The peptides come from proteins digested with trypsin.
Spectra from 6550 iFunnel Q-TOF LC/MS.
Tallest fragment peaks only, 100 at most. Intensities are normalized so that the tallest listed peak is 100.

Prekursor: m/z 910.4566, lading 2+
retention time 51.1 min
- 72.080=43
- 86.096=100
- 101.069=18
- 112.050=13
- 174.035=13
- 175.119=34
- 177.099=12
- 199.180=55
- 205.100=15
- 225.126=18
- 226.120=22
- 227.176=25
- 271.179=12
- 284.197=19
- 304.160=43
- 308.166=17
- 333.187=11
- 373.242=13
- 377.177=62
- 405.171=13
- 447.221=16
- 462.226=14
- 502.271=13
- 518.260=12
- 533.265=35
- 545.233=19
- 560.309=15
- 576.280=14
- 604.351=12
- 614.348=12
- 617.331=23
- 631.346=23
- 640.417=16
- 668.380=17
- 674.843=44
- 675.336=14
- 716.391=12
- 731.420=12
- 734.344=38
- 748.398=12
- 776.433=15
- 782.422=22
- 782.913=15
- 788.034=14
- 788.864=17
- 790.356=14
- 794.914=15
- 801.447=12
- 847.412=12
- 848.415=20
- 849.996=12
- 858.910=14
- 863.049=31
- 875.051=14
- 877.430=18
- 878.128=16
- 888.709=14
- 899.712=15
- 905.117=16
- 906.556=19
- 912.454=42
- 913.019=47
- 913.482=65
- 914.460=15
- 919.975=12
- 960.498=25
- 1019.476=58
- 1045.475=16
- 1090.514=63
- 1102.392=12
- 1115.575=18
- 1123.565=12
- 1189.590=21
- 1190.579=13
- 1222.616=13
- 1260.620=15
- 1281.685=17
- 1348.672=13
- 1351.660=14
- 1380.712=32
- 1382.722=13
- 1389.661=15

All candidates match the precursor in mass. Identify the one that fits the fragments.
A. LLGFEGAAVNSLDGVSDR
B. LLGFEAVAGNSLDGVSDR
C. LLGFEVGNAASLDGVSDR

B, peptide LLGFEAVAGNSLDGVSDR. Compare the matched b and y ions: 10 for A, 14 for B and 10 for C.

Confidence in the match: near certain, 99%
What each peak is:
Imm-V 72.080
Imm-L/I 86.096
y1 175.119
a2 199.180
b2 227.176
b3 284.197
y3 377.177
int(LGFE) 447.221
y5 533.265
b5 560.309
b6 631.346
y16-17^2 788.864
b8 801.447
y8 848.415
y10 1019.476
y11 1090.514
y12 1189.590
y13 1260.620
y14 1389.661